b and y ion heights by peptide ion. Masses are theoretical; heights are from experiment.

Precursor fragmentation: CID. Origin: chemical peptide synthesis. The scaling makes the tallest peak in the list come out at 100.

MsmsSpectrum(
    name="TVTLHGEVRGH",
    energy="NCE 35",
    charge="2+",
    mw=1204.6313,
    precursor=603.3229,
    data=[(201.123, 5, "b2"), (213.098, 3, "y2"), (276.661, 1, "b5 2+"), (302.171, 11, "b3"), (327.670, 9, "y6 2+"), (369.199, 9, "y3"), (369.693, 3, "b7 2+"), (396.199, 53, "y7 2+"), (415.255, 3, "b4"), (452.741, 18, "y8 2+"), (468.268, 23, "y4"), (497.277, 5, "b9 2+"), (503.265, 59, "y9 2+"), (525.788, 12, "b10 2+"), (552.314, 29, "b5"), (597.310, 4, "y5"), (609.336, 2, "b6"), (654.332, 100, "y6"), (738.378, 14, "b7"), (791.391, 82, "y7"), (837.446, 5, "b8"), (904.475, 14, "y8"), (993.548, 5, "b9"), (1005.522, 13, "y9"), (1050.569, 5, "b10")]
)

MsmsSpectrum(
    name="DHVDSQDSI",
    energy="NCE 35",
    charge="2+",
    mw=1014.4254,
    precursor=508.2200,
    data=[(219.134, 21, "y2"), (334.161, 10, "y3"), (399.157, 7, "b7 2+"), (442.673, 100, "b8 2+"), (450.707, 3, "y8 2+"), (462.219, 3, "y4"), (467.188, 10, "b4"), (549.251, 3, "y5"), (554.221, 7, "b5"), (664.278, 3, "y6"), (682.279, 24, "b6"), (797.306, 34, "b7"), (884.338, 72, "b8")]
)

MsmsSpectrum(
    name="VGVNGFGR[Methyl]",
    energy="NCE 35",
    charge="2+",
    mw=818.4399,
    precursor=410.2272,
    data=[(157.097, 10, "b2"), (189.135, 4, "y1"), (246.156, 16, "y2"), (256.166, 19, "b3"), (282.648, 2, "y5 2+"), (332.182, 34, "y6 2+"), (360.693, 8, "y7 2+"), (370.208, 17, "b4"), (393.224, 30, "y3"), (427.230, 2, "b5"), (450.246, 49, "y4"), (564.289, 100, "y5"), (574.298, 3, "b6"), (631.320, 1, "b7"), (663.357, 18, "y6"), (720.379, 25, "y7")]
)

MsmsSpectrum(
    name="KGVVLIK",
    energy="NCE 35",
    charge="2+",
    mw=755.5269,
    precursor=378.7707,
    data=[(147.113, 27, "y1"), (186.124, 12, "b2"), (260.197, 8, "y2"), (285.192, 4, "b3"), (472.349, 8, "y4"), (497.345, 12, "b5"), (571.418, 15, "y5"), (610.429, 31, "b6"), (628.439, 100, "y6")]
)